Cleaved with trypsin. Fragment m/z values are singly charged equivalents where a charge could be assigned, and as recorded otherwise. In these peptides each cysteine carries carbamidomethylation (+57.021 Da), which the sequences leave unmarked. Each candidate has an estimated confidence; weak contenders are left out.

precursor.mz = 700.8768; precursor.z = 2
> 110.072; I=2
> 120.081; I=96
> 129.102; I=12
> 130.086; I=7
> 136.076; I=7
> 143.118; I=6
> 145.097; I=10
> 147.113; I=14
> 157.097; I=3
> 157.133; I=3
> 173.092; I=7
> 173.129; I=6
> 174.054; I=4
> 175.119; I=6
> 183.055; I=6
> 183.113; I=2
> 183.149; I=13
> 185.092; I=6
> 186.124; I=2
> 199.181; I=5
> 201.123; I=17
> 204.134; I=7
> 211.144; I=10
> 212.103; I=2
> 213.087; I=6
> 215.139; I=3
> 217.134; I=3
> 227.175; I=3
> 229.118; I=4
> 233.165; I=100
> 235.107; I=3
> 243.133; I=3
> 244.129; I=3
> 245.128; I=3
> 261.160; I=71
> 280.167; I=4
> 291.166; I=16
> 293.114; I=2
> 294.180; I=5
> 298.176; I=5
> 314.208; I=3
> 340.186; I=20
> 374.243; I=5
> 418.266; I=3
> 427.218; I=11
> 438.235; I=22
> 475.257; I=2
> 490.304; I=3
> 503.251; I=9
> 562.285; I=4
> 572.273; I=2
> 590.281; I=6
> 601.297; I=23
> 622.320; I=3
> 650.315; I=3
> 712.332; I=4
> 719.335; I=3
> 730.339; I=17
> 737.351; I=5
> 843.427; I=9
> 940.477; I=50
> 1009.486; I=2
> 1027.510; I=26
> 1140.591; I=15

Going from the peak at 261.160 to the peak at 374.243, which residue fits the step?
Between the peaks lies a gap of 113.083, matching leucine or isoleucine (L/I), for which the residue mass is 113.084.

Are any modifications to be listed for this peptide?
No modifications to list.

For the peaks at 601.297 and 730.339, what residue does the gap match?
The two peaks differ by 129.042; this matches glutamate (E), residue mass 129.043.

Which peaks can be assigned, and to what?
147.113,y1 +K
204.134,y2 +G
291.166,y3 +S
438.235,y4 +F
601.297,y5 +Y
730.339,y6 +E
843.427,y7 +L
940.477,y8 +P
1027.510,y9 +S
1140.591,y10 +I
261.160,b2 +FL
374.243,b3 +I
129.102,y1-18
130.086,y1-17
186.124,y2-18
712.332,y6-18
562.285,y10-17^2
233.165,a2
157.097,int. SP-28
173.129,int. IS-28
183.113,int. IS-18
183.149,int. PL-28
185.092,int. SP
199.181,int. LI-28
201.123,int. IS
211.144,int. PL
215.139,int. LE-28
227.175,int. LI
235.107,int. FS
243.133,int. LE
280.167,int. ISP-18
293.114,int. EY
298.176,int. ISP
314.208,int. LIS
340.186,int. PLE
427.218,int. SPLE
503.251,int. PLEY
650.315,int. PLEYF
737.351,int. PLEYFS
120.081,immonium F
136.076,immonium Y

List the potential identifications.
FLISPLEYFSGK
Reliability: 99%